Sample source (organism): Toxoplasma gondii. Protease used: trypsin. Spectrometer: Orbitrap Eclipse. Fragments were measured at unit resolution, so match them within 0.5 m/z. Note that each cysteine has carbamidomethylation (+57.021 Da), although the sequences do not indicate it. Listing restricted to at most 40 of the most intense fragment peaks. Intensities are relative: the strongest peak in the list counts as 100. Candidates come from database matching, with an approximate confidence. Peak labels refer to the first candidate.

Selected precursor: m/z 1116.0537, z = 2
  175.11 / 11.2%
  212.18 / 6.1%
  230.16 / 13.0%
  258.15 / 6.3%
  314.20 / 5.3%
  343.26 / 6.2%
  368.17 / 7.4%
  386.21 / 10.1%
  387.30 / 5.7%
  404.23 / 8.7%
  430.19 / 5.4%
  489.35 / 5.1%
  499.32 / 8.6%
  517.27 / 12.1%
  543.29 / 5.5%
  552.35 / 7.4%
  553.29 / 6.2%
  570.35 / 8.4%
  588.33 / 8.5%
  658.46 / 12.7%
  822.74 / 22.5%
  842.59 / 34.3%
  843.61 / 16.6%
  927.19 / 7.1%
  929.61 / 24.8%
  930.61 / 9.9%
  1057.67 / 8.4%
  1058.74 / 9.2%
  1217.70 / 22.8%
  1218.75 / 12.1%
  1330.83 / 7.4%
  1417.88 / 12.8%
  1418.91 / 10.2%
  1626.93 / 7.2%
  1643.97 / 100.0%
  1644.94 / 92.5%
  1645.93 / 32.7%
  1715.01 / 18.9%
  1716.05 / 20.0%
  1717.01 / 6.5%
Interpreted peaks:
- 175.11: b_2 or y_1
- 258.15: b_3-H2O
- 386.21: b_4-H2O
- 404.23: b_4
- 489.35: a_5
- 499.32: b_5-H2O
- 517.27: b_5
- 543.29: y_5-H2O
- 570.35: b_6-H2O
- 588.33: b_6
- 658.46: y_6
- 822.74: y_15(2+)
- 842.59: y_8
- 843.61: y_8 iso1
- 929.61: y_9
- 930.61: y_9 iso1
- 1057.67: y_10
- 1217.70: y_11
- 1218.75: y_11 iso1
- 1330.83: y_12
- 1417.88: y_13
- 1418.91: y_13 iso1
- 1626.93: y_15-NH3
- 1643.97: y_15
- 1644.94: y_15 iso1
- 1715.01: y_16
- 1716.05: y_16 iso1
Sequence: SSTQLAPESLCQSPSPSSLVR (very high, 99%)
Mods: only the fixed ones
Mass error: +1.3 ppm
Bond coverage: 10 of 20
From protein: NLI interacting factor family phosphatase (TGRH88_036460, A0A7J6K769)
Residues: 1319-1339
Taxon: Toxoplasma gondii
Neutral mass: 2230.093 Da
Stretches of unproven order: S1-Q4, P7-E8, P14-S15, P16-R21